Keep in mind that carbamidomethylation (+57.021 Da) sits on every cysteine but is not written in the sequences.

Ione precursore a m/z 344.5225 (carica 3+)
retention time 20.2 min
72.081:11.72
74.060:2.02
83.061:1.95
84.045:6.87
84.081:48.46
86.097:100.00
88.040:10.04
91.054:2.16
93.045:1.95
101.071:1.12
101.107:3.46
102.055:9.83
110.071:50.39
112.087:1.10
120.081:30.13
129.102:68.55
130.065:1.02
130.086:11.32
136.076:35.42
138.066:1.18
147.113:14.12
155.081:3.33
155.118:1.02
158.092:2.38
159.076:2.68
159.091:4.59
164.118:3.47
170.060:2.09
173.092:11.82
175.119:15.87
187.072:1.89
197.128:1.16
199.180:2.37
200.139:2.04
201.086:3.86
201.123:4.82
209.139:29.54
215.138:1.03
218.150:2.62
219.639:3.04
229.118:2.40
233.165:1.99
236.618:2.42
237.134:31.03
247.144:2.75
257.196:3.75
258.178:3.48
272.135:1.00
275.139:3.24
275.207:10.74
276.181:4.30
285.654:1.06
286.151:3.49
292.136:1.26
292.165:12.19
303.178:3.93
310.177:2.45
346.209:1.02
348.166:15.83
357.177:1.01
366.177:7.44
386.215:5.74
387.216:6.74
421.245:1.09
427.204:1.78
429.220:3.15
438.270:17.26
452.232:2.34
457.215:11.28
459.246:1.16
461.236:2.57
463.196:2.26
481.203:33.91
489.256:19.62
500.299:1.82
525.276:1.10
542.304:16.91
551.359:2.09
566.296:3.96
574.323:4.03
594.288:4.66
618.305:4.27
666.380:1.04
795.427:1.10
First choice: HVEDLYKK - almost certain, 99%
PTMs: none; Formula: C47H74N12O14; Calculated mass: 1030.5447 Da; Explained intensity: 73%; Cleavages seen: 6 of 7; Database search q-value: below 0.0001; Protein: CLIC2 (MEDL_67841, A0A8S3VMX2); Location: 133-140; Organism: Mytilus edulis; Precursor neutral mass: 1030.546 Da
Annotation:
72.081: immonium V
74.060: y1^2+
84.045: immonium E-H2O
84.081: immonium K-NH3
86.097: immonium L/I
88.040: immonium D
101.107: immonium K
102.055: immonium E
110.071: immonium H
129.102: y1-H2O
130.086: y1-NH3
136.076: immonium Y
147.113: y1
201.123: VE-CO internal
209.139: a2
219.639: y3^2+
229.118: VE internal
237.134: b2
257.196: y2-H2O
258.178: y2-NH3
275.207: y2
276.181: y4^2+
292.165: YK internal
348.166: b3-H2O
366.177: b3
421.245: y3-NH3
438.270: y3
463.196: b4-H2O
481.203: b4
551.359: y4
566.296: a5
594.288: b5
666.380: y5
795.427: y6

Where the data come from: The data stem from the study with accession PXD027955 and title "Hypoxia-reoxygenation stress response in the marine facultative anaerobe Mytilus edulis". The sample was taken from Mytilus edulis. Protein digestion was performed with trypsin. Tandem mass spectra were obtained on Q Exactive.